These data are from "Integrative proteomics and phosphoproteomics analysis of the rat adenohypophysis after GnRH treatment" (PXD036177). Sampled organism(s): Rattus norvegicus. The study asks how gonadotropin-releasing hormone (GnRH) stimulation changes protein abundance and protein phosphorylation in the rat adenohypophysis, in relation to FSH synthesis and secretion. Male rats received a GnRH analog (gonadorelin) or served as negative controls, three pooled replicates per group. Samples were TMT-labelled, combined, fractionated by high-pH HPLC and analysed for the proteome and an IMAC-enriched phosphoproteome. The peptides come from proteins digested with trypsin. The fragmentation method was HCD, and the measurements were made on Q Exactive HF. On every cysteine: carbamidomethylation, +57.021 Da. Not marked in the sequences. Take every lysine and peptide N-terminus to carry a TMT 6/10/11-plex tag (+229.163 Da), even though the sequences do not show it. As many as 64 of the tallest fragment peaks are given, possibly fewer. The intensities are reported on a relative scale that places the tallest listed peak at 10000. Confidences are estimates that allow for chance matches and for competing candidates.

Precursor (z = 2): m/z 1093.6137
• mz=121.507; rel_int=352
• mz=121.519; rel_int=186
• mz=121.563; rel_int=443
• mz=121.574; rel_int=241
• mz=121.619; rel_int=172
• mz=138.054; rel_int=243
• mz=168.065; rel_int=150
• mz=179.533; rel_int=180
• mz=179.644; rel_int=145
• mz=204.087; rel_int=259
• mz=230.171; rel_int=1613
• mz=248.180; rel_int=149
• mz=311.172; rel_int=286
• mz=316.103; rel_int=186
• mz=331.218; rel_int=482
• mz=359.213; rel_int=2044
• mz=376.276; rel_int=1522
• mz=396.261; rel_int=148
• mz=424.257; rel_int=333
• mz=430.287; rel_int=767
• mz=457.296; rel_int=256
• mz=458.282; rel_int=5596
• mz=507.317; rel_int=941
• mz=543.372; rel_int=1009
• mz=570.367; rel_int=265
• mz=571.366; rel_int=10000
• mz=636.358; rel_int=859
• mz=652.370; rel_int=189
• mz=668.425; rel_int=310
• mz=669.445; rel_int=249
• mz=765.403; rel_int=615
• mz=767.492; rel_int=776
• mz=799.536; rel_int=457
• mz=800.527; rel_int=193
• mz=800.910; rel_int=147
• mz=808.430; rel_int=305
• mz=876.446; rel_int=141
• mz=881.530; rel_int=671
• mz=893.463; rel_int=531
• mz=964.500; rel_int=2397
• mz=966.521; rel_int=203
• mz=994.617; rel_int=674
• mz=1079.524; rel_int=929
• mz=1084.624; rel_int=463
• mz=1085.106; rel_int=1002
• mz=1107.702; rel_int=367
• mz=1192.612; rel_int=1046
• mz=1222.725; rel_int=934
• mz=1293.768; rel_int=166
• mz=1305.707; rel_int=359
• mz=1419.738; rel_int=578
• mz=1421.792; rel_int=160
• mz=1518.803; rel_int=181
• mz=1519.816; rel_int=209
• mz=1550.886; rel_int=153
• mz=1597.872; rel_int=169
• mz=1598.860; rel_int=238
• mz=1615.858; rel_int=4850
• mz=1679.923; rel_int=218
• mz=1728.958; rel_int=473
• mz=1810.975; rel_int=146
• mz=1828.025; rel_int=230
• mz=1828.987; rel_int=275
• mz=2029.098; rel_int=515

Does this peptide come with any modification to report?
None.

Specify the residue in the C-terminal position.
K (lysine).

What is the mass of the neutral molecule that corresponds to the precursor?
2185.213 Da; that is (m/z − 1.00728) times 2.

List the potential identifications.
EVIPVNILDAQEEMK [0.99]

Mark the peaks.
b3: 571.366
b2: 458.282
y12: 1615.858
y6: 964.500
b1: 359.213
whole tag: 230.171
y1: 376.276
y8: 1192.612
a3: 543.372
parent-17(2+): 1085.106
y2: 507.317
b9: 1222.725
y7: 1079.524
y3: 636.358
b5: 767.492
a2: 430.287
b7: 994.617
b6: 881.530
y4: 765.403
y10: 1419.738
y5: 893.463
a1: 331.218
y13: 1728.958
parent-18(2+): 1084.624
b8: 1107.702
y9: 1305.707
IPVN internal: 424.257
b4: 668.425
y12(2+): 808.430
PVN internal: 311.172
y14: 1828.025
b13: 1679.923
y11 13C: 1519.816
PVNILD internal: 652.370
y11: 1518.803
y12-18: 1597.872
b10: 1293.768
b12: 1550.886
b14: 1810.975
y5-17: 876.446

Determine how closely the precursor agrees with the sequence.
Calculated m/z 1093.6108 implies an error of +2.7 ppm.

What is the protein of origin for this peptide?
Bifunctional glutamate/proline--tRNA ligase (Eprs1, A0A8I6GJ92), residues 521 to 535 (not unique: other genes encoding it, 1).

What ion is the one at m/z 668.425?
You are looking at b4 at m/z 668.425, which corresponds to the first 4 residues (EVIP), charge 1+.